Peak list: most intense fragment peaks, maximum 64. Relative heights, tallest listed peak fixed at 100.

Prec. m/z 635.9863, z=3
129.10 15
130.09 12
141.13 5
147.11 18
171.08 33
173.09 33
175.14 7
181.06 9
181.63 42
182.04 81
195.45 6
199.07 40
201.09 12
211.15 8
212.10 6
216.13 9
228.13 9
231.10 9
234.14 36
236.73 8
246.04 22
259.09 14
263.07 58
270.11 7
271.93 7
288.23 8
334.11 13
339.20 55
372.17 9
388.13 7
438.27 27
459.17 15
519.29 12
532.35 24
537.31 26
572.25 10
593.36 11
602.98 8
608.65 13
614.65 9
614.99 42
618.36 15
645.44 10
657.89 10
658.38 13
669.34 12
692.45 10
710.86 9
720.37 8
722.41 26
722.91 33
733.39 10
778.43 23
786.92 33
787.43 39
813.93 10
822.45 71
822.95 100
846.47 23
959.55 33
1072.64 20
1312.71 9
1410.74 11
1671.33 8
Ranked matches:
1. DM[+15.9949]AEEELIILRDEVSK (high)
Molecular formula: C80H136N20O31S; Bonds covered: 11 of 15; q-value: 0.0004; Observed mass: 1904.937 Da; Order not shown by the fragments: D1-M2, R11-V14
Annotation:
129.10 15 y1-18
130.09 12 y1-17
141.13 5 ?
147.11 18 y1
171.08 33 ?
173.09 33 ?
175.14 7 ?
181.06 9 ?
181.63 42 ?
182.04 81 ?
195.45 6 ?
199.07 40 b2-64
201.09 12 ?
211.15 8 ?
212.10 6 ?
216.13 9 y2-18
228.13 9 ?
231.10 9 ?
234.14 36 y2
236.73 8 ?
246.04 22 ?
259.09 14 ?
263.07 58 b2
270.11 7 b3-64
271.93 7 ?
288.23 8 ?
334.11 13 b3
339.20 55 ?
372.17 9 int EEL
388.13 7 int EEE
438.27 27 ?
459.17 15 int AEEE
519.29 12 ?
532.35 24 ?
537.31 26 ?
572.25 10 ?
593.36 11 y10^2+
602.98 8 ?
608.65 13 ?
614.65 9 ?
614.99 42 ?
618.36 15 ?
645.44 10 ?
657.89 10 y11^2+
658.38 13 ?
669.34 12 ?
692.45 10 ?
710.86 9 ?
720.37 8 ?
722.41 26 y12^2+
722.91 33 y12^2+ isotope
733.39 10 y6
778.43 23 ?
786.92 33 y13^2+
787.43 39 y13^2+ isotope
813.93 10 y14-17^2+
822.45 71 y14^2+
822.95 100 y14^2+ isotope
846.47 23 y7
959.55 33 y8
1072.64 20 y9
1312.71 9 ?
1410.74 11 ?
1671.33 8 ?

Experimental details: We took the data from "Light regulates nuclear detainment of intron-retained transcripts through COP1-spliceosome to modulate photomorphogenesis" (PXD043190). Organism(s): Arabidopsis thaliana. Sample conditions: genotype: DCS2 overexpression (YFP tag); treatment: immunoprecipitation bait DCS2 (YFP tag). Peptides were produced with trypsin as the protease. Measured on Orbitrap Fusion (HCD).